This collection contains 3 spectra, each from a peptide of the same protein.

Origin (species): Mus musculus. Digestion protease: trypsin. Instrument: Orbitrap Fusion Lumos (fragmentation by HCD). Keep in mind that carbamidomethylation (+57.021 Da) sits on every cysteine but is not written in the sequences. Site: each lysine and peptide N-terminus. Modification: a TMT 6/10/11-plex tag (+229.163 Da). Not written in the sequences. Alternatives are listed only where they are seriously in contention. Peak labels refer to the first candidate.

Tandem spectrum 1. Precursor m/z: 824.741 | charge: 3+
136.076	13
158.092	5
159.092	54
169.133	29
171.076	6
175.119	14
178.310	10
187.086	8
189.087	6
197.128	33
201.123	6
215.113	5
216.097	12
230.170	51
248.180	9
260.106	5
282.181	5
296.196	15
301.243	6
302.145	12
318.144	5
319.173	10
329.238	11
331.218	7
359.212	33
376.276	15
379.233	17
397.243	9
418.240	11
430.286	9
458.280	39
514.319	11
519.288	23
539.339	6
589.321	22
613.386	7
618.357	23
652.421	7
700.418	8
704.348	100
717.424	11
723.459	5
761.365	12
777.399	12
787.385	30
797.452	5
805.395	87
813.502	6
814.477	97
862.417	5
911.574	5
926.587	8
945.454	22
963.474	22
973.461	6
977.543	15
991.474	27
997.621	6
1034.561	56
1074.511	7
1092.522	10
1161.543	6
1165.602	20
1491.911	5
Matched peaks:
- Y immonium, 136.076
- y1-17, 158.092
- W immonium, 159.092
- int. PV-28, 169.133
- int. TS-18, 171.076
- y1, 175.119
- int. TS, 189.087
- int. PV, 197.128
- int. VT, 201.123
- y2-17, 215.113
- int. SQ, 216.097
- cleaved tag, 230.170
- int. QM, 260.106
- int. PVV, 296.196
- y3-17, 302.145
- int. GYP, 318.144
- y3, 319.173
- a1, 331.218
- b1, 359.212
- int. PVVT, 397.243
- y4, 418.240
- a2, 430.286
- b2, 458.280
- y5, 519.288
- b3, 589.321
- y6, 618.357
- b4, 704.348
- y7, 717.424
- a5, 777.399
- b5-18, 787.385
- y8-17, 797.452
- b5, 805.395
- y8, 814.477
- a6, 963.474
- b6-18, 973.461
- y9, 977.543
- b6, 991.474
- y10, 1034.561
- b7-18, 1074.511
- b7, 1092.522
- b8-18, 1161.543
- y11, 1165.602
Rank 1: EVMDTWTSQMGYPVVTVSGR, 99%

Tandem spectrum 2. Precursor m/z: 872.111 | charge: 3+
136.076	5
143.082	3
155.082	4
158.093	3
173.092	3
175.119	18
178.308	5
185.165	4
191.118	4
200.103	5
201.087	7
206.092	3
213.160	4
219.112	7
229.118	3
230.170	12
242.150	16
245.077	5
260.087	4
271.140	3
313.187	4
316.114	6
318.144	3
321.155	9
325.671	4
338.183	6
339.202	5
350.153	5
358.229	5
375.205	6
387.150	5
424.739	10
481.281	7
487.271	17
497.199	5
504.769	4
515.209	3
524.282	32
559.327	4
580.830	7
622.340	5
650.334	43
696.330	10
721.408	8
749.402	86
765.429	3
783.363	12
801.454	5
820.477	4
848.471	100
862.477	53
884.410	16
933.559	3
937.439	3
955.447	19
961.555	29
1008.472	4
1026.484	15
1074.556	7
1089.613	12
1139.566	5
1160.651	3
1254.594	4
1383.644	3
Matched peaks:
- Y immonium, 136.076
- int. AA, 143.082
- int. AT-18, 155.082
- y1-17, 158.093
- int. AT, 173.092
- y1, 175.119
- int. VI-28, 185.165
- int. QA, 200.103
- int. AE, 201.087
- int. VI, 213.160
- int. DL, 229.118
- cleaved tag, 230.170
- int. IQ, 242.150
- int. ED, 245.077
- int. SGD, 260.087
- int. QAA, 271.140
- int. IQA, 313.187
- int. AED, 316.114
- y2-17, 321.155
- y2, 338.183
- b1, 358.229
- int. AAED, 387.150
- b2, 487.271
- y4, 524.282
- a3, 622.340
- b3, 650.334
- y6, 696.330
- a4, 721.408
- b4, 749.402
- y7, 783.363
- a5, 820.477
- b5, 848.471
- y8, 884.410
- a6, 933.559
- y9-18, 937.439
- y9, 955.447
- b6, 961.555
- y10-18, 1008.472
- y10, 1026.484
- b7, 1089.613
- y11, 1139.566
- b8, 1160.651
- y12, 1254.594
- y13, 1383.644
Rank 1: QEYVVIQAAEDLAATSGDSVYR, 99%

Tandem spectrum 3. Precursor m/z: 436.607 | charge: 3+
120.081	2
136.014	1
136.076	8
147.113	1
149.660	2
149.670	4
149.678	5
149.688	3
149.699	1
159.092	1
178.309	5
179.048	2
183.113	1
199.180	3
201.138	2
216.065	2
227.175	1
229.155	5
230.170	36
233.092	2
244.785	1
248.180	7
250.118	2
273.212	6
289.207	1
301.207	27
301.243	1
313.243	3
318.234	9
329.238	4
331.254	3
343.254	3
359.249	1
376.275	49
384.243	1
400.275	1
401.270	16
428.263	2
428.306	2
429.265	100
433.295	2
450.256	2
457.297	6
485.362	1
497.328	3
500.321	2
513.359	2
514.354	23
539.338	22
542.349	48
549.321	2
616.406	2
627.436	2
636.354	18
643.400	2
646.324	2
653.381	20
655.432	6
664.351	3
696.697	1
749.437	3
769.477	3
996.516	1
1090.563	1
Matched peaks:
- Y immonium, 136.076
- int. LL-28, 199.180
- int. LL, 227.175
- cleaved tag, 230.170
- a1, 273.212
- b1, 301.207
- y1-17, 359.249
- y1, 376.275
- a2, 401.270
- b2, 429.265
- a3, 514.354
- y2, 539.338
- b3, 542.349
- a4, 627.436
- y3-17, 636.354
- y3, 653.381
- b4, 655.432
- y4-17, 749.437
- b5, 769.477
Rank 1: AQLLNYK, 99%

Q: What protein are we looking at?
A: Glutamyl aminopeptidase (Enpep, P16406).

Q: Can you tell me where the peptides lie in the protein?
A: QEYVVIQAAEDLAATSGDSVYR (158-179), EVMDTWTSQMGYPVVTVSGR (525-544), AQLLNYK (659-665).

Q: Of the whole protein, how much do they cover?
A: 5%, that is 49 of 945 residues.